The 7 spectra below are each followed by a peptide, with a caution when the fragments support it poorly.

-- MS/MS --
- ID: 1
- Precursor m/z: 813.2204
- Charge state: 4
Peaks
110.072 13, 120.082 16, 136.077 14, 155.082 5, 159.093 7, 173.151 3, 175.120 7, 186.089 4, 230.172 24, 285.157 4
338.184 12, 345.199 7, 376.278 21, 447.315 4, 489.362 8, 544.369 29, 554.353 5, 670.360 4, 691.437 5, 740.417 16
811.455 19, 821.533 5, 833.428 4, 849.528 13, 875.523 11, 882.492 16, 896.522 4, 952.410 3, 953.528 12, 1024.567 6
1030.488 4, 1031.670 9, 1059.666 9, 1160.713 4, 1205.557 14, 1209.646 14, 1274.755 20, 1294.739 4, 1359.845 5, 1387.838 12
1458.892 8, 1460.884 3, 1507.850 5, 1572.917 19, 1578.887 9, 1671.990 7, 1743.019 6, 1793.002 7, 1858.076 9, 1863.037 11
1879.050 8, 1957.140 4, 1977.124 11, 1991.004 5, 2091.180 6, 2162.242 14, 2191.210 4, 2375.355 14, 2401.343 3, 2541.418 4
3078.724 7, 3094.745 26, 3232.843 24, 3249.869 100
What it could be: no reliable match
Neutral mass: 3248.852 Da

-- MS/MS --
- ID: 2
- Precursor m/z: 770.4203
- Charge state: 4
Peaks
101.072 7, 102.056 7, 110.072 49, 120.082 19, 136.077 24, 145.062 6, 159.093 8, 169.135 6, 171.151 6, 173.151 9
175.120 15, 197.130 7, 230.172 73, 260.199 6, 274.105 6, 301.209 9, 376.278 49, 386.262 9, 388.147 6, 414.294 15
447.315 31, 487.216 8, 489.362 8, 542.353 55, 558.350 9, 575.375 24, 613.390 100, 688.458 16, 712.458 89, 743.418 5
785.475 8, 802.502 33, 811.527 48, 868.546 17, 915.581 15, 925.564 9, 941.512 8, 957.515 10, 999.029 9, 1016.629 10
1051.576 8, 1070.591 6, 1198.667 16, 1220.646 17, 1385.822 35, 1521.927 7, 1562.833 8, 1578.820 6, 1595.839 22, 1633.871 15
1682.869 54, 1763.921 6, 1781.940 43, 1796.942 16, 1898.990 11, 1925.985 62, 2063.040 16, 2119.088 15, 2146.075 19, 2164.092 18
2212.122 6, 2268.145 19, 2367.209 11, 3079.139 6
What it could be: no reliable match
Neutral mass: 3077.652 Da

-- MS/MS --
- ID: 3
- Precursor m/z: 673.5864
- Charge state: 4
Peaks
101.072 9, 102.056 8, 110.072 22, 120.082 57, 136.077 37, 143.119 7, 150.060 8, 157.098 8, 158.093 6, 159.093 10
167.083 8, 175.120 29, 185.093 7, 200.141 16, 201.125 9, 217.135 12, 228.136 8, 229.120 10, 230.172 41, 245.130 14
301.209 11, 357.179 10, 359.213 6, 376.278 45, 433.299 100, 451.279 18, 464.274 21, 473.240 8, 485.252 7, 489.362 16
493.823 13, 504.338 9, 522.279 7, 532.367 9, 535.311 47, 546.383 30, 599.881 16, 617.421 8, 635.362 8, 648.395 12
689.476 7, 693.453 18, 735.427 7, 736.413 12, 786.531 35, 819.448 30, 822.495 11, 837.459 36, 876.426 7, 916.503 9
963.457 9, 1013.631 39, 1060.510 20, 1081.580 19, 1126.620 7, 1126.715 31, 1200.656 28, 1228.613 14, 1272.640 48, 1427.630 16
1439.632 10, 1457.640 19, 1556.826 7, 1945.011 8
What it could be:
1) [TMT6plex]-AYAISATLVDYPVPSYVEYFR with a calcium ion in place of two protons (+37.947 Da); the site is not settled	90%
Protein match: Lytic transglycosylase domain-containing protein (H16_A0250, Q0KF19); Residues: 67-87; Organism: Cupriavidus necator; Neutral mass: 2690.316 Da
Peak annotations: 102.056 [E immonium], 120.082 [F immonium], 136.077 [Y immonium], 158.093 [y1-NH3], 175.120 [y1], 230.172 [intact tag], 301.209 [b1], 464.274 [b2], 485.252 [y3], 535.311 [b3], 648.395 [b4], 735.427 [b5], 876.426 [y6], 963.457 [y7], 1060.510 [y8], 1272.640 [b10]

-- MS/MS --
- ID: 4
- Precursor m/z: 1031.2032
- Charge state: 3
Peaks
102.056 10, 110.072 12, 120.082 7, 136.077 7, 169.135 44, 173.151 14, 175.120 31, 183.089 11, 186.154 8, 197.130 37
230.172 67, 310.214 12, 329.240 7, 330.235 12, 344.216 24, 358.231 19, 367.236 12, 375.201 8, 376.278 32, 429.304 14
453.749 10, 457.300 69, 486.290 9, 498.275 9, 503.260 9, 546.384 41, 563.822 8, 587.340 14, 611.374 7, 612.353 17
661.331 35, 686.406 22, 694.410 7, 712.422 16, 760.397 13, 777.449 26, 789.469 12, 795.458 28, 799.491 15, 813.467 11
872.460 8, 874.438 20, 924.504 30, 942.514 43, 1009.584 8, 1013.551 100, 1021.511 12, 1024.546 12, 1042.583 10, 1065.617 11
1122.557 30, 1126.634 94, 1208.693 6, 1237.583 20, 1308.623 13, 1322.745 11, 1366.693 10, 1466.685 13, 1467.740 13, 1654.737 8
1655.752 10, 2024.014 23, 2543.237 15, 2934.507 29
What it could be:
1) [TMT6plex]-NIPGTTEALPVIGMGTADTFNVGTGAAER selected as M+2	99%
Intensity explained: 66%; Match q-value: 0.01; Protein match: Aldo/keto oxidoreductase (H16_B1202, Q0K1Y1); Residues: 38-66; Organism: Cupriavidus necator; Neutral mass: 3090.588 Da (M+2 peak)
Peak annotations: 102.056 [E immonium], 120.082 [F immonium], 169.135 [internal PV-CO], 175.120 [y1], 197.130 [internal PV], 230.172 [intact tag], 310.214 [internal LPV], 344.216 [b1], 367.236 [internal PVIG], 375.201 [y3], 429.304 [a2], 457.300 [b2], 498.275 [internal PVIGM], 503.260 [y5], 611.374 [b4], 661.331 [y7], 694.410 [b5-H2O], 712.422 [b5], 760.397 [y8], 795.458 [b6-H2O], 813.467 [b6], 874.438 [y9], 924.504 [b7-H2O], 942.514 [b7], 1013.551 [b8], 1021.511 [y10], 1122.557 [y11], 1126.634 [b9], 1237.583 [y12], 1308.623 [y13], 1322.745 [b11], 1466.685 [y15], 1654.737 [y17], 1655.752 [y17 iso1]

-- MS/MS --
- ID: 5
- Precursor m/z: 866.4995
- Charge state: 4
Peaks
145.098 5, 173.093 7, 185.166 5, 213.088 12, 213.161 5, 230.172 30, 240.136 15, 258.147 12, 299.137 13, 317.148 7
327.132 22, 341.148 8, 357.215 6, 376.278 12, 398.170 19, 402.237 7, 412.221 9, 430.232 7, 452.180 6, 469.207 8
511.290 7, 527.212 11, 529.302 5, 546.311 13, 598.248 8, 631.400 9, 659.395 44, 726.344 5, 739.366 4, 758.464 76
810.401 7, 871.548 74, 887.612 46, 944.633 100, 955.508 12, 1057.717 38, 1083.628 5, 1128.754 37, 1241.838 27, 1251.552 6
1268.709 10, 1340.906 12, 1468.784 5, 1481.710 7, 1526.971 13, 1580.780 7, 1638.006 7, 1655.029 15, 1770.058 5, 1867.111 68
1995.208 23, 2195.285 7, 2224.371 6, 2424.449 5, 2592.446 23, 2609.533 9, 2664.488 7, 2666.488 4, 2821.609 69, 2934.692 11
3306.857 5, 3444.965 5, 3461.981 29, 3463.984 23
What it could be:
1) TASGIVIPDNAAEK[TMT6plex]PDQGEVLAIGPGK[TMT6plex]K[TMT6plex]	99%
Intensity explained: 63%; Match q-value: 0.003; Protein match: Co-chaperonin GroES (groES, Q0KDR8); Residues: 21-48; Organism: Cupriavidus necator; Neutral mass: 3461.969 Da
Peak annotations: 145.098 [a2], 173.093 [b2], 185.166 [internal IV-CO], 213.088 [internal PD], 213.161 [internal IV], 230.172 [intact tag], 240.136 [internal SGI-H2O], 258.147 [internal SGI], 299.137 [b4-H2O], 317.148 [b4], 327.132 [internal PDN], 341.148 [internal PDQ], 357.215 [internal SGIV], 376.278 [y1], 398.170 [internal PDNA], 402.237 [a5], 412.221 [b5-H2O], 430.232 [b5], 469.207 [internal PDNAA], 511.290 [b6-H2O], 527.212 [internal PDQGE], 529.302 [b6], 598.248 [internal PDNAAE], 887.612 [y4], 944.633 [y5], 1057.717 [y6], 1128.754 [y7], 1241.838 [y8], 1340.906 [y9], 1526.971 [y11], 1638.006 [y12-NH3], 1655.029 [y12], 1770.058 [y13], 1867.111 [y14], 2224.371 [y15], 2424.449 [y17], 2609.533 [y19], 2821.609 [y21], 2934.692 [y22]

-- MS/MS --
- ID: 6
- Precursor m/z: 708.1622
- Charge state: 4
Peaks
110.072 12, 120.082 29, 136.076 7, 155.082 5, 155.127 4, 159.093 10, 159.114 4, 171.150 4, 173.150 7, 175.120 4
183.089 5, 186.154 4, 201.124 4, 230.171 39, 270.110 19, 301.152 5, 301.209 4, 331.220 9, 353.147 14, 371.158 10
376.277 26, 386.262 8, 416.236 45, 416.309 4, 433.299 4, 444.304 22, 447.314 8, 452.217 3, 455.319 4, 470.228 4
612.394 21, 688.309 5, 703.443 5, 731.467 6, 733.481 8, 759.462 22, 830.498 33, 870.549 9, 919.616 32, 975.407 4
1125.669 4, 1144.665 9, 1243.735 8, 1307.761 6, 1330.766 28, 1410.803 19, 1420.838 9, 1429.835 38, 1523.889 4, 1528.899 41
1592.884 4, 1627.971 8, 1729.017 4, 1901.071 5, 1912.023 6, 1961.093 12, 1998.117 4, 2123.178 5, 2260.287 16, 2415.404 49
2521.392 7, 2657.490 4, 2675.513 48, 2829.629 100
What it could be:
1) [TMT6plex]-TIPAFAPGDTVVVSVNVVEGNRK[TMT6plex] selected as M+2	99%
Intensity explained: 44%; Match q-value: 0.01; Protein match: Large ribosomal subunit protein bL19 (rplS, Q0KD78); Residues: 20-42; Organism: Cupriavidus necator; Neutral mass: 2828.620 Da (M+2 peak)
Peak annotations: 120.082 [F immonium], 230.171 [intact tag], 270.110 [internal PGD], 301.152 [internal SVN], 331.220 [b1], 371.158 [internal PGDT], 376.277 [y1], 416.309 [a2], 444.304 [b2], 470.228 [internal PGDTV], 612.394 [b4], 703.443 [y4], 731.467 [a5], 759.462 [b5], 830.498 [b6], 1144.665 [y8], 1243.735 [y9], 1330.766 [y10], 1429.835 [y11], 1528.899 [y12], 1627.971 [y13], 1729.017 [y14], 1901.071 [y16], 1998.117 [y17]

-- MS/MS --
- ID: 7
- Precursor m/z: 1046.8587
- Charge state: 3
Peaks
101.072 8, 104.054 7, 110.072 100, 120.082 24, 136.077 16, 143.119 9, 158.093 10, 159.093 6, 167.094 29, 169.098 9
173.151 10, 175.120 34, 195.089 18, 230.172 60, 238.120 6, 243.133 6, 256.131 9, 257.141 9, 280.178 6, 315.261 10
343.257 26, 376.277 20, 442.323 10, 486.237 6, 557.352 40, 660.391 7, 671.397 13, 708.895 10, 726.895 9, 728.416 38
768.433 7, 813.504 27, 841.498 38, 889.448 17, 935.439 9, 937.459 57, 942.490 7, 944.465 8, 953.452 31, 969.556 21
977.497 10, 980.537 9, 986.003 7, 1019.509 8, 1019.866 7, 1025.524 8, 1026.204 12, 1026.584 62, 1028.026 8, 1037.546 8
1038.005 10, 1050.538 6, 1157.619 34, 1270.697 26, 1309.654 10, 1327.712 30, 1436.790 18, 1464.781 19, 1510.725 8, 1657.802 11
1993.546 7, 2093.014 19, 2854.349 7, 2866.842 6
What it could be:
1) [TMT6plex]-LVDNGIQGMLGH[Oxidation]FNSGTTIPASMVYNR selected as M+1	95%
Intensity explained: 66%; Protein match: ABC-type transporter, periplasmic component: HAAT family (H16_A3630, Q0K5N4); Residues: 97-123; Organism: Cupriavidus necator; Neutral mass: 3137.554 Da (M+1 peak)
Peak annotations: 101.072 [Q immonium], 104.054 [M immonium], 110.072 [H immonium], 120.082 [F immonium], 136.077 [Y immonium], 158.093 [y1-NH3], 169.098 [internal PA], 175.120 [y1], 230.172 [intact tag], 238.120 [internal PAS-H2O], 256.131 [internal PAS], 315.261 [a1], 343.257 [b1], 442.323 [b2], 486.237 [internal PASMV], 557.352 [b3], 671.397 [b4], 728.416 [b5], 813.504 [a6], 841.498 [b6], 937.459 [y8], 969.556 [b7], 1026.584 [b8], 1050.538 [y9], 1157.619 [b9], 1270.697 [b10], 1309.654 [y12], 1327.712 [b11], 1510.725 [y14], 1657.802 [y15]

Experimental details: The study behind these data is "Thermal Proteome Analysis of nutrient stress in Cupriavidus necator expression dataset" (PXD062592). Sample organism: Cupriavidus necator H16. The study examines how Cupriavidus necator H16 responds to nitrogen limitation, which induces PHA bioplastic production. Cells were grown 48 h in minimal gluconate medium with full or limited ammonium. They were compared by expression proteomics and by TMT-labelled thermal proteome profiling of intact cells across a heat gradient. Digestion: trypsin. Acquisition was done on Q Exactive. Peaks come from MaxQuant's processed lists, in which most multiply charged fragments are given as 1+.